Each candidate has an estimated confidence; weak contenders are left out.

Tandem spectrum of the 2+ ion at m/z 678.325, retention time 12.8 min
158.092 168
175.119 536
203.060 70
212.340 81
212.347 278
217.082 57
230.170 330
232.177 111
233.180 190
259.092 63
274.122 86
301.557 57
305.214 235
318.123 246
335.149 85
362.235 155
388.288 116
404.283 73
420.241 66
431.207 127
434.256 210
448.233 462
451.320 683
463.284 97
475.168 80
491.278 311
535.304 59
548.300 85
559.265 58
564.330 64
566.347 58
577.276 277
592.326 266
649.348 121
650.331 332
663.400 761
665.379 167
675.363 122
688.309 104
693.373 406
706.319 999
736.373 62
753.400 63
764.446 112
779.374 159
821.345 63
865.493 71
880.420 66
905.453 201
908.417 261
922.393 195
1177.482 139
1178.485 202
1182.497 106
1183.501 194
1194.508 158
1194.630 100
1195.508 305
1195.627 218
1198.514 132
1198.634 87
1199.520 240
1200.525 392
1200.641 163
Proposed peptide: [TMTpro]-ETDEELC[Carbamidomethyl]R
Confidence: near certain
PTMs: a TMTpro tag on the N-terminus and carbamidomethylation on C7; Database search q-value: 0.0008; Protein's organism: Rattus norvegicus; Order taken from the database: none
Fragment assignments:
175.12	y1
335.15	y2
448.23	y3
577.28	y4
706.32	y5
821.35	y6
922.39	y7
434.26	b1
535.30	b2
650.33	b3
779.37	b4
908.42	b5
158.09	y1-NH3
318.12	y2-NH3
431.21	y3-NH3
559.27	y4-H2O
688.31	y5-H2O
880.42	a5
475.17	internal TDEE
305.21	intact tag

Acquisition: The sample under study is from Rattus norvegicus. Sample conditions: material: whole brain. Proteolysis was carried out with trypsin. Run on Orbitrap Fusion, fragmented with HCD.